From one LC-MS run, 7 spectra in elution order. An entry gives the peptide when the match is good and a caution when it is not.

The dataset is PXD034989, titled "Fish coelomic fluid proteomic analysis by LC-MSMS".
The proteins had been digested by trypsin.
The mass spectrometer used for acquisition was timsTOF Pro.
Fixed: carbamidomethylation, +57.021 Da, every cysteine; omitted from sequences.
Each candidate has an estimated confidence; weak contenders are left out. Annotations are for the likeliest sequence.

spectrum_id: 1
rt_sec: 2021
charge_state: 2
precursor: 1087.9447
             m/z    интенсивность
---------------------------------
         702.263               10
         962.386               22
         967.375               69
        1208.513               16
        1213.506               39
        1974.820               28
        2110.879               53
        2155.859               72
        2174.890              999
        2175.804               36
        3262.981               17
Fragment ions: 967.38 y9; 1213.51 y11 +FV; 1974.82 y18; 702.26 b7; 962.39 b9 +M[Oxidation]I; 1208.51 b11 +FV; 2174.89 p
Putative peptide: AEGQSNDM[Oxidation]IFVGNM[Oxidation]DNDGTK
Estimated probability: 60%
Competing matches: other (40%)
Measured neutral mass: 2173.875 Da

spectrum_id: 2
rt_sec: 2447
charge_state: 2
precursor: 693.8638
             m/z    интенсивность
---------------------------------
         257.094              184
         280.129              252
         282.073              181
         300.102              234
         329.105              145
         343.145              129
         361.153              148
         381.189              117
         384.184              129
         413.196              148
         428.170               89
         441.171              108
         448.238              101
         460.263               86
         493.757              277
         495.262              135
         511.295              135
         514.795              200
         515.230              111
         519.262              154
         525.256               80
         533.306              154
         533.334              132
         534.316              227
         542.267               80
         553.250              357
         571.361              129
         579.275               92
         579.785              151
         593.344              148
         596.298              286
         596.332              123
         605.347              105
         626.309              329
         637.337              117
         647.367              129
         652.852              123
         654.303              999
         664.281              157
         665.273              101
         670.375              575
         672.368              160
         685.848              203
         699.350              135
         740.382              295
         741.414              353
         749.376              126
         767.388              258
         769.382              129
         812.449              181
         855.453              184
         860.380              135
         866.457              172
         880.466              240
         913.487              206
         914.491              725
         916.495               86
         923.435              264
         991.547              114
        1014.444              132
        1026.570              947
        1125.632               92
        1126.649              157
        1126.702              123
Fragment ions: 533.31 y4; 670.38 y5 +H; 741.41 y6 +A; 812.45 y7 +A; 913.49 y8 +T; 1026.57 y9 +L; 1125.63 y10 +V; 361.15 b3 +NM[Oxidation]V; 1014.44 b9; 448.24 y8-H2O++; 343.15 b3-H2O; 699.35 b7-H2O; 381.19 int(TAAH)
Putative peptide: NM[Oxidation]VLTAAHCLIK
Estimated probability: 99%
Competing matches: nothing close
Formula: C59H103N17O17S2
Theoretical neutral mass: 1385.7159 Da
Share of listed intensity explained: 25%
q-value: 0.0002
Measured neutral mass: 1385.713 Da

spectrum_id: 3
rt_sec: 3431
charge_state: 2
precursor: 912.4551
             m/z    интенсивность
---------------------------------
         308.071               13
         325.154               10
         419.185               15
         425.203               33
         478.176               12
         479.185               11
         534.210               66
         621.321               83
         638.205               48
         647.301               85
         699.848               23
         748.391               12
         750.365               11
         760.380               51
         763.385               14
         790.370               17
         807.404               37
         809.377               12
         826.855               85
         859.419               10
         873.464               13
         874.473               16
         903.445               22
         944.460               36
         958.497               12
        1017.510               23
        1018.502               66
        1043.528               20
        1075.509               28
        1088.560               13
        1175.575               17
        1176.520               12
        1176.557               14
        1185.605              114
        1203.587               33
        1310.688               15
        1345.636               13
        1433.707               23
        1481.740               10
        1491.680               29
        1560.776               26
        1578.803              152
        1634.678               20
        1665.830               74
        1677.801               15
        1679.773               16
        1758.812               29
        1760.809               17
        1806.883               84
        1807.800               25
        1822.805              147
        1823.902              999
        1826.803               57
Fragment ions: 425.20 y3 +YDK; 621.32 y5 +PV; 807.40 y6 +W; 944.46 y7 +H; 1043.53 y8 +V; 1310.69 y11 +PGL; 1481.74 y13 +NG; 1578.80 y14 +P; 1665.83 y15 +S; 1017.51 b11; 1203.59 b12 +W; 1677.80 b16; 790.37 y6-NH3; 325.15 b4-H2O; 903.45 p-H2O++; 1823.90 p
Putative peptide: TGSPNGPGLVHWPVYDK
Estimated probability: 99%
Competing matches: nothing close
Formula: C84H122N22O24
Theoretical neutral mass: 1822.9002 Da
Share of listed intensity explained: 56%
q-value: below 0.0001
Measured neutral mass: 1822.896 Da
Apparently also in the isolation window: AVCM[Oxidation]CPSQLLLDEDR/2 at m/z 911.91, with 419.19 y3; 478.18 b4; 534.21 y4; 638.21 b5; 647.30 y5; 760.38 y6; 873.46 y7; 1088.56 y9; 1176.52 b10; 1185.61 y10; 1345.64 y11

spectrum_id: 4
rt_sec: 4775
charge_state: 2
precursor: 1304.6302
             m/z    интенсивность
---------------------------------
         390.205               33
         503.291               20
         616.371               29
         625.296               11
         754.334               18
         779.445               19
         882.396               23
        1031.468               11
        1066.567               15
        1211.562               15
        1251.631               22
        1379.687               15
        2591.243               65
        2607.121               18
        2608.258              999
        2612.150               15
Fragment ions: 390.21 y4; 503.29 y5 +L; 616.37 y6 +I; 779.45 y7 +Y; 1251.63 y12; 1379.69 y13 +Q; 625.30 b5; 754.33 b6 +E; 882.40 b7 +Q; 1211.56 b10-H2O; 2608.26 p
Putative peptide: VYAQYEQFTVQGEATNYILSAGR
Estimated probability: 90%
Competing matches: nothing close
Formula: C117H174N30O38
Theoretical neutral mass: 2607.2605 Da
Share of listed intensity explained: 91%
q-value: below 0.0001
Measured neutral mass: 2607.246 Da

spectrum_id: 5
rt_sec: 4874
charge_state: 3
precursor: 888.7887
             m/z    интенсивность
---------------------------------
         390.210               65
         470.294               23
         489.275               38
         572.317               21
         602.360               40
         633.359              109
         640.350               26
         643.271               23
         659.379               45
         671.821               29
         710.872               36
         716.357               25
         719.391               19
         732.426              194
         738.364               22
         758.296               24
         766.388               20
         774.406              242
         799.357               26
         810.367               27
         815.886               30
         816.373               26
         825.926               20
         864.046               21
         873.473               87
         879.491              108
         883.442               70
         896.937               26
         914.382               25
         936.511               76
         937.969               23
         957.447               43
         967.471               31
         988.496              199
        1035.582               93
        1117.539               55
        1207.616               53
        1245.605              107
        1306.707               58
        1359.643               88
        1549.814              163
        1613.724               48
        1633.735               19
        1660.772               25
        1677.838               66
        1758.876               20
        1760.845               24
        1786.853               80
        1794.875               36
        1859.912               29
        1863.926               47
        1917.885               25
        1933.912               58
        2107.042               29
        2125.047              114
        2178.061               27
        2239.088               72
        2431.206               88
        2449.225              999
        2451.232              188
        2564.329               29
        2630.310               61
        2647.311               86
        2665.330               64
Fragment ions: 390.21 y3 +SQR; 489.28 y4 +V; 602.36 y5 +L; 659.38 y6 +G; 470.29 b4; 633.36 b5 +Y; 732.43 b6 +V; 879.49 b7 +F; 936.51 b8 +G; 1035.58 b9 +V; 1207.62 b11 +GD; 1306.71 b12 +V; 710.87 b13++ +N; 1677.84 b15 +QE; 896.94 b16++ +D; 2178.06 y20-NH3; 766.39 b14-NH3++; 937.97 b17-NH3++
Putative peptide: KLDLYVFGVGDVNQEDVNGLVSQR
Estimated probability: 99%
Competing matches: nothing close
Formula: C117H186N32O39
Theoretical neutral mass: 2663.3555 Da
Share of listed intensity explained: 23%
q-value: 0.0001
Measured neutral mass: 2663.344 Da

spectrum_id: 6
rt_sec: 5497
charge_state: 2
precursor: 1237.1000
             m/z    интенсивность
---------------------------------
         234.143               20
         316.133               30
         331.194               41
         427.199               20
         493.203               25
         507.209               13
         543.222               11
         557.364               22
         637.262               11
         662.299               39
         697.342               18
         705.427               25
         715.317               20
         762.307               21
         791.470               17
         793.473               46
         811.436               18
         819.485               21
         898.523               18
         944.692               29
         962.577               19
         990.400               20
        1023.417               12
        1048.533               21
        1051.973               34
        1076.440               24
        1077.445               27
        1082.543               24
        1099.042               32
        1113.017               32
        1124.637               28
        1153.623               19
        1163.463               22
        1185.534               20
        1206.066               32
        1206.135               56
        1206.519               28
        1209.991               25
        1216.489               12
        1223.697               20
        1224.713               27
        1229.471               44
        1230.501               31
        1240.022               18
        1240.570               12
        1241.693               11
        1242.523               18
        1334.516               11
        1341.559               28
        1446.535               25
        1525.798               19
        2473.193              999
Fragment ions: 234.14 y2 +SK; 331.19 y3 +P; 557.36 y5 +LL; 791.47 y7 +SF; 1124.64 y10 +YGL; 1223.70 y11 +V; 1525.80 y14 +QSS; 762.31 b7; 1076.44 b9 +WQ; 1163.46 b10 +S; 2473.19 p; 1077.45 b9 13C
Putative peptide: VNENASM[Oxidation]WQSSVYGLSFLLPSK
Estimated probability: 90%
Competing matches: nothing close
Formula: C111H169N27O35S
Theoretical neutral mass: 2472.1995 Da
Share of listed intensity explained: 57%
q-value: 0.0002
Measured neutral mass: 2472.185 Da

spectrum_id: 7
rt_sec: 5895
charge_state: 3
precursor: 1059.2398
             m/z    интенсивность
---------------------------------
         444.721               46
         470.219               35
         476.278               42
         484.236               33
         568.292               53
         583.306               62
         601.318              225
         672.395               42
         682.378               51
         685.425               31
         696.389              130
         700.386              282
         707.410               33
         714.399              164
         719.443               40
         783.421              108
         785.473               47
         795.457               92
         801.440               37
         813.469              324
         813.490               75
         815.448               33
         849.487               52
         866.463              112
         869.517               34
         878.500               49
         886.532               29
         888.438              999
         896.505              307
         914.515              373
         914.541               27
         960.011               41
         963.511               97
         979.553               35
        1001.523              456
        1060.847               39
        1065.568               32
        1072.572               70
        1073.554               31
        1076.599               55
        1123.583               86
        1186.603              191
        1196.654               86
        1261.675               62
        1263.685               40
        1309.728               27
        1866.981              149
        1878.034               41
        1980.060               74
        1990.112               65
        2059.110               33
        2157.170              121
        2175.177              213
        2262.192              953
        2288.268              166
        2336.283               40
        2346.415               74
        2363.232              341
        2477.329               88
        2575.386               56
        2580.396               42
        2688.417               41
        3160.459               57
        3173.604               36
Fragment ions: 476.28 y4; 888.44 y8; 444.72 y8++; 1001.52 y9 +L; 1072.57 y10 +A; 1186.60 y11 +N; 1866.98 y17; 1980.06 y18 +L; 2262.19 y21 +PGQ; 2363.23 y22 +T; 2575.39 y24 +VL; 601.32 b6; 700.39 b7 +V; 813.47 b8 +L; 914.52 b9 +T; 1196.65 b12 +PGQ; 1309.73 b13 +L; 1990.11 b19; 2175.18 b21 +NA; 2288.27 b22 +L; 583.31 b6-H2O; 682.38 b7-H2O; 795.46 b8-H2O; 896.51 b9-H2O; 2157.17 b21-H2O; 672.40 a7; 785.47 a8; 568.29 int(PLLED)
Putative peptide: VSALTEVLTPGQLPLLEDINALPADETLSR
Estimated probability: 90%
Competing matches: nothing close
Formula: C140H235N35O48
Theoretical neutral mass: 3174.7024 Da
Share of listed intensity explained: 75%
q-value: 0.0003
Measured neutral mass: 3174.698 Da